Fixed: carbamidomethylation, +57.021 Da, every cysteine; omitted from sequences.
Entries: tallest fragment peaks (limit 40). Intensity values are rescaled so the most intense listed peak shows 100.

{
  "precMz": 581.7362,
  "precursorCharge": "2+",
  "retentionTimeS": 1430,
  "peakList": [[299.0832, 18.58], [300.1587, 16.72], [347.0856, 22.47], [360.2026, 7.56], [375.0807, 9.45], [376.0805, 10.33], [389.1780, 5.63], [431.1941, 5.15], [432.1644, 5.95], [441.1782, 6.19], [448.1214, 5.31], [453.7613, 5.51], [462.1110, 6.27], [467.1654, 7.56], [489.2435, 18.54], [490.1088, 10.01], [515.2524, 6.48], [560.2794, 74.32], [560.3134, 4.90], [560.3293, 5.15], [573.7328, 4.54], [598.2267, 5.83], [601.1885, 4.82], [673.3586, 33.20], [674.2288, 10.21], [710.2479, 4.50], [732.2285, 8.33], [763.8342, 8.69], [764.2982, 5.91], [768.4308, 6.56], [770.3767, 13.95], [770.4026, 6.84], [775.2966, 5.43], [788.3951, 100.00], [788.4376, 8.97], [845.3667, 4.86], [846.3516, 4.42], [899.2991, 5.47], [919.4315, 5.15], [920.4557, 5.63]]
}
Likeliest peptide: Y(ph)MDLAENAR (99%)
Formula: C45H72N13O19PS | Calculated mass: 1161.4526 Da | Cleavages seen: 6 of 8 | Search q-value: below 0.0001 | Protein: Cytospin-A (SPECC1L, Q69YQ0) | Residues the ladder does not order: N7-R9
Identified fragments: y3 360.2026, y4 489.2435, y5 560.2794, y6 673.3586, y7 788.3951, y8 919.4315, b2 375.0807, b3 490.1088, b5 674.2288, y7-18 770.3767, b7-18 899.2991, a2 347.0856, a3 462.1110, internal DLA 300.1587

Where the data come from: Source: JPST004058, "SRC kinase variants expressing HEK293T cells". organism=Homo sapiens. enzyme=trypsin.